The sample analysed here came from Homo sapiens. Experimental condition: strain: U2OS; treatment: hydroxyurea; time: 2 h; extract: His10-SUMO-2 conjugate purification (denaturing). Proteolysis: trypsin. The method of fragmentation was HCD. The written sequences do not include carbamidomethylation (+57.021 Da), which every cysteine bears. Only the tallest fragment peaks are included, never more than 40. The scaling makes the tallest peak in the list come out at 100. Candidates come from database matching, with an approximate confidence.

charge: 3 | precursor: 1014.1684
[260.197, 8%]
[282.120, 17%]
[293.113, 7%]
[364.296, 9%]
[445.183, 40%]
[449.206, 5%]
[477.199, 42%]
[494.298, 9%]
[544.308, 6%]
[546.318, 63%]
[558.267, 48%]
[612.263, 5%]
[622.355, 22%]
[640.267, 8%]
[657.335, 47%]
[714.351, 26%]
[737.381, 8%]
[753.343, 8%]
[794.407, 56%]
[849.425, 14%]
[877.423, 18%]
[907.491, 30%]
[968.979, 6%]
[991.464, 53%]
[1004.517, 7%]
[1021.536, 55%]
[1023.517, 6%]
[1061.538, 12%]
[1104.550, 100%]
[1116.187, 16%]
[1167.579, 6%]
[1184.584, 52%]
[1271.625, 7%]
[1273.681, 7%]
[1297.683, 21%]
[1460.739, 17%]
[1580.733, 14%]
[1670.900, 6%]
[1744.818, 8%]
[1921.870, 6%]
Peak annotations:
  260.197 y_2
  282.120 b_2
  293.113 internal-YE
  445.183 b_3
  477.199 internal-PSYE
  494.298 y_4
  558.267 b_4
  622.355 y_5
  657.335 b_5
  714.351 b_6
  737.381 y_6
  753.343 internal-PSYEYL
  794.407 y_7
  849.425 a_7
  877.423 b_7
  907.491 y_8
  968.979 y_16++
  991.464 b_8
  1004.517 y_9-NH3
  1021.536 y_9
  1104.550 b_9
  1167.579 y_10-NH3
  1184.584 y_10
  1271.625 b_11-NH3
  1297.683 y_11
  1460.739 y_12
  1580.733 b_13
Proposed peptide: (+43.01)-THYIVGYNLPSYEYLYNLGDQYALK
Certainty: high, 99%
PTMs: carbamylation on the N-terminus; Molecular formula: C143H202N32O42; Theoretical neutral mass: 3039.4654 Da; Cleavages seen: 18 of 24; Order not shown by the fragments: T1-H2, P10-E13, Y22-A23, L24-K25